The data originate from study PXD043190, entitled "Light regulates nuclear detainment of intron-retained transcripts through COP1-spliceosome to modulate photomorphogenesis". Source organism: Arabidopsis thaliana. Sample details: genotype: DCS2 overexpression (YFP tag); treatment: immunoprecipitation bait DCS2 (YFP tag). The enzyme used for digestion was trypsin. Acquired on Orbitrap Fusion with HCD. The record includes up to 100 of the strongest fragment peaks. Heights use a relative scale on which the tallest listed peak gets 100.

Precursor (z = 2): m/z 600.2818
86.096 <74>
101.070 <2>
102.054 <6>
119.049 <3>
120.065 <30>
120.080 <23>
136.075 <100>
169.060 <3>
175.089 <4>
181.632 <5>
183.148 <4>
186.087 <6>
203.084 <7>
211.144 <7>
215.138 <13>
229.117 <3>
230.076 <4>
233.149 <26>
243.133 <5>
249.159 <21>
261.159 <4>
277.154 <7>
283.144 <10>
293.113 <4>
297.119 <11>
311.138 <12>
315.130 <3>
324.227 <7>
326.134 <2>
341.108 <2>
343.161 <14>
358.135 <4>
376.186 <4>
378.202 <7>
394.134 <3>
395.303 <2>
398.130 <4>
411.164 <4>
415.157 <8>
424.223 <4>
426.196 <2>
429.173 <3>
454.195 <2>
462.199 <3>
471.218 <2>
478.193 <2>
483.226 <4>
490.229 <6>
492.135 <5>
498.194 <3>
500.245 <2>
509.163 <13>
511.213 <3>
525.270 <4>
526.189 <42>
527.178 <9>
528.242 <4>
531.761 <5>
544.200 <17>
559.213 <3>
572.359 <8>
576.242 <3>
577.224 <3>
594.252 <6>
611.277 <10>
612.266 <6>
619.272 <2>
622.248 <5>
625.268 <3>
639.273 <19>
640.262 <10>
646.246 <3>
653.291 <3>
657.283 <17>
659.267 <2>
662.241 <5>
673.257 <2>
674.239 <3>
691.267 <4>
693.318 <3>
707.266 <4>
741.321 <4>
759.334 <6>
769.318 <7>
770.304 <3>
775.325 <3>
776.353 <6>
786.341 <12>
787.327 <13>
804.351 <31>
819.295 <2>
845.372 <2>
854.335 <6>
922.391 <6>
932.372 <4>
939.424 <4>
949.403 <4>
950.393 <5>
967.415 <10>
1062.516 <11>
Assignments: {"y1": 120.065, "y2": 233.149, "b3": 315.130, "b4": 429.173, "b5": 544.200, "b6": 657.283, "b7": 804.351, "b8": 967.415, "y2-H2O": 215.138, "y3-H2O": 378.202, "y4-H2O": 525.270, "b2-H2O": 169.060, "b3-H2O": 297.119, "b4-H2O": 411.164, "b5-H2O": 526.189, "b5-NH3": 527.178, "b6-H2O": 639.273, "b6-NH3": 640.262, "b7-H2O": 786.341, "b7-NH3": 787.327, "b8-H2O": 949.403, "b8-NH3": 950.393, "a1": 102.054, "a7": 776.353, "a8": 939.424, "internal-GQ": 186.087, "internal-DI": 229.117, "internal-ND": 230.076, "internal-YI-CO": 249.159, "internal-IF": 261.159, "internal-YI": 277.154, "internal-FY-CO": 283.144, "internal-FY": 311.138, "internal-NDI": 343.161, "internal-QND": 358.135, "internal-DIF": 376.186, "internal-GQND": 415.157, "internal-IFY": 424.223, "internal-QNDI": 471.218, "internal-NDIF": 490.229, "immonium L/I": 86.096, "immonium Q": 101.070, "immonium F": 120.080, "immonium Y": 136.075}
Peptide matches:
1. EGQNDIFYIT (prob. 0.99)
PTMs: none | Monoisotopic mass: 1198.5506 Da | Mass error: -1.3 ppm | Explained intensity: 72% | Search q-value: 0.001 | Neutral mass: 1198.549 Da | Specificity: one end was not made by the enzyme | Residues the ladder does not order: E1-Q3